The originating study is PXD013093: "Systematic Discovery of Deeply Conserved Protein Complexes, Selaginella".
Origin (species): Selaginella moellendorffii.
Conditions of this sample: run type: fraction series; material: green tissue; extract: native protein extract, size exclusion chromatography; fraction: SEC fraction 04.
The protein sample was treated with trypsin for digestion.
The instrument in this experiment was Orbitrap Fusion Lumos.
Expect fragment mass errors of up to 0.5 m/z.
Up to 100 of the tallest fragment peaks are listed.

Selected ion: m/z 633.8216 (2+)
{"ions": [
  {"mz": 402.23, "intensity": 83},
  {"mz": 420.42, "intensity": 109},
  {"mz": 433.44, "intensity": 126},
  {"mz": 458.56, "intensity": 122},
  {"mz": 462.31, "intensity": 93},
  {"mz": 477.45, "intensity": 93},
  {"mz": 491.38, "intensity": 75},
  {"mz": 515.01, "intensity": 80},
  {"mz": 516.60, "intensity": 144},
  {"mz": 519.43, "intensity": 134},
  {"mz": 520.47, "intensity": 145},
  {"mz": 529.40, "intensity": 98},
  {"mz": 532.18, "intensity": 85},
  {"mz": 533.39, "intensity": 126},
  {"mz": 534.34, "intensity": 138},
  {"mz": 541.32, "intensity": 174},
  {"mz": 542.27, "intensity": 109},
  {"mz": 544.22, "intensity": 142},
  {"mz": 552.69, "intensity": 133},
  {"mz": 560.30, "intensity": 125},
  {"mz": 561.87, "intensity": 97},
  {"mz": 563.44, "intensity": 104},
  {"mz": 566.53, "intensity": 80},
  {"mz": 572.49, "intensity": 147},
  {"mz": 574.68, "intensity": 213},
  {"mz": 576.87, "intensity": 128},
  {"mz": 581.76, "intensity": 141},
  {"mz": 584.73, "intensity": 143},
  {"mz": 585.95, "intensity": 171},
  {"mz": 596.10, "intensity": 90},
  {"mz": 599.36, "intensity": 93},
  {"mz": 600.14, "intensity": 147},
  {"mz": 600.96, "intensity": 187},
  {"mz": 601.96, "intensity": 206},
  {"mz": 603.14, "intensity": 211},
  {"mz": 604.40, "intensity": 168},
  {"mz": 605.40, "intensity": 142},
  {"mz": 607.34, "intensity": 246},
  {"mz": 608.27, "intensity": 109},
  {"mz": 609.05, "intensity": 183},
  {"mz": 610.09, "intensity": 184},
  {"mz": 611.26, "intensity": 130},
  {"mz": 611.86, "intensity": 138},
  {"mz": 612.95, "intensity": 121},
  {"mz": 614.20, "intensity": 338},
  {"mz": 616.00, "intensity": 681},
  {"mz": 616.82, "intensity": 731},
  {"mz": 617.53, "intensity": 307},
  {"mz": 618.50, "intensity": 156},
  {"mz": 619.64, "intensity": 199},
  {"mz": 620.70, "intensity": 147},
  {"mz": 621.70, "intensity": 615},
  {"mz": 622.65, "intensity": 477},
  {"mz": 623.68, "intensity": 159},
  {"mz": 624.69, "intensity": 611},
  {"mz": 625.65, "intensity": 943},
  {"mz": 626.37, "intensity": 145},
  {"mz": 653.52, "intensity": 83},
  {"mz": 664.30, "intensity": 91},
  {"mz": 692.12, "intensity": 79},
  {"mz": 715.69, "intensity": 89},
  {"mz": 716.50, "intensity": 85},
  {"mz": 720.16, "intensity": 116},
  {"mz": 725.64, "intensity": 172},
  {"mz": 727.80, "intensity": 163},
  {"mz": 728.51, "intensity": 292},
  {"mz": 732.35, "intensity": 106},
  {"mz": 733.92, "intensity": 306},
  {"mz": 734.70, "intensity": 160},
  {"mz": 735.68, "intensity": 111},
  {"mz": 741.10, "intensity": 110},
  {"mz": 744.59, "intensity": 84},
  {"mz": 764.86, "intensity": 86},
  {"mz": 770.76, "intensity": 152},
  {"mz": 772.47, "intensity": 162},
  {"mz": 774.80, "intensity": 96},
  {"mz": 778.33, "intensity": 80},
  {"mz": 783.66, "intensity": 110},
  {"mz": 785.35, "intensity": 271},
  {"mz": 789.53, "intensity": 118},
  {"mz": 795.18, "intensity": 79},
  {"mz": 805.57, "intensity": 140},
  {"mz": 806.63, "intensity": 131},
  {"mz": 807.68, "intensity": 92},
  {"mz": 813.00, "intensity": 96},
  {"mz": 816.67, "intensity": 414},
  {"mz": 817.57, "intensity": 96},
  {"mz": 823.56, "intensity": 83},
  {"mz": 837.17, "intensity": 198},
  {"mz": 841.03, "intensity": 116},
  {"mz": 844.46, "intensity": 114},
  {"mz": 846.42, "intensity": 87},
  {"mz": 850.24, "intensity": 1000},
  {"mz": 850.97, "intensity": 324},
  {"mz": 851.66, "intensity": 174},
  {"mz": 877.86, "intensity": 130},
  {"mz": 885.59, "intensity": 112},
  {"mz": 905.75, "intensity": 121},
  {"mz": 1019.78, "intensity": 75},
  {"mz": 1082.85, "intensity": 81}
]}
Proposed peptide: IANYALSGGGDTK
Probability: 99%
Calculated mass: 1265.6252 Da; Mass error: +2.7 ppm; Intensity explained: 10%; Cleavages seen: 3 of 12; Neutral mass: 1265.629 Da
Ion assignments:
462.31 → b4
533.39 → b5
534.34 → y6
624.69 → precursor-H2O²⁺
625.65 → precursor-NH3²⁺